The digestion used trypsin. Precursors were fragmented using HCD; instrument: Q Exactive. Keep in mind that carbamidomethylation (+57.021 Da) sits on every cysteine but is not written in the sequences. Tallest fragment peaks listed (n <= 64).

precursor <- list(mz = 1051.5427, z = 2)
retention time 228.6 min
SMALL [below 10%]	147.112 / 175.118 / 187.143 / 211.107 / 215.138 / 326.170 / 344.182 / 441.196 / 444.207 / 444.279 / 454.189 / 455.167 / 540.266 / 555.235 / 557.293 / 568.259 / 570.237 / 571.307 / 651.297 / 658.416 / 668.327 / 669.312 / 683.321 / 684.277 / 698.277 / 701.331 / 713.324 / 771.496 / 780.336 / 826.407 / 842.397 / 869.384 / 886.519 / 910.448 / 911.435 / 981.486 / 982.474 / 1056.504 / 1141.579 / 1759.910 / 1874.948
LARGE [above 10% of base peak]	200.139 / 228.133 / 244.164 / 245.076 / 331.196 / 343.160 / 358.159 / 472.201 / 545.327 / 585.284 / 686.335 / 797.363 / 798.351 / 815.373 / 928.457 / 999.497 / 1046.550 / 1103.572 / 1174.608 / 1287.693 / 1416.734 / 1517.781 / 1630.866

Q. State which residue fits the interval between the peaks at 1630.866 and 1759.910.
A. Gap 129.044: glutamate (E), residue mass 129.043.

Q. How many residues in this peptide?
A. The peptide has 19 residues.

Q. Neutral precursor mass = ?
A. Neutral mass = 2 × (m/z − 1.00728) = 2101.071 Da.

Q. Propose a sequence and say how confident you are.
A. NLDEITELAGCDLLTISPK
Estimated confidence: 90%

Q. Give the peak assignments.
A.
- 147.112: y1
- 244.164: y2
- 331.196: y3
- 444.279: y4
- 545.327: y5
- 658.416: y6
- 771.496: y7
- 886.519: y8
- 1046.550: y9
- 1103.572: y10
- 1174.608: y11
- 1287.693: y12
- 1416.734: y13
- 1517.781: y14
- 1630.866: y15
- 1759.910: y16
- 1874.948: y17
- 228.133: b2
- 343.160: b3
- 472.201: b4
- 585.284: b5
- 686.335: b6
- 815.373: b7
- 928.457: b8
- 999.497: b9
- 211.107: b2-NH3
- 454.189: b4-H2O
- 568.259: b5-NH3
- 668.327: b6-H2O
- 669.312: b6-NH3
- 797.363: b7-H2O
- 798.351: b7-NH3
- 910.448: b8-H2O
- 911.435: b8-NH3
- 981.486: b9-H2O
- 982.474: b9-NH3
- 200.139: a2
- 444.207: a4
- 557.293: a5
- 187.143: internal IT-CO
- 215.138: internal IT
- 245.076: internal DE
- 326.170: internal EIT-H2O
- 344.182: internal EIT
- 358.159: internal LDE

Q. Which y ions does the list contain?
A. y1, y2, y3, y4, y5, y6, y7, y8, y9, y10, y11, y12, y13, y14, y15, y16 and y17.

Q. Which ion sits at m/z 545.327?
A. m/z 545.327 is labelled y5, which refers to the last 5 residues (TISPK), charge 1+.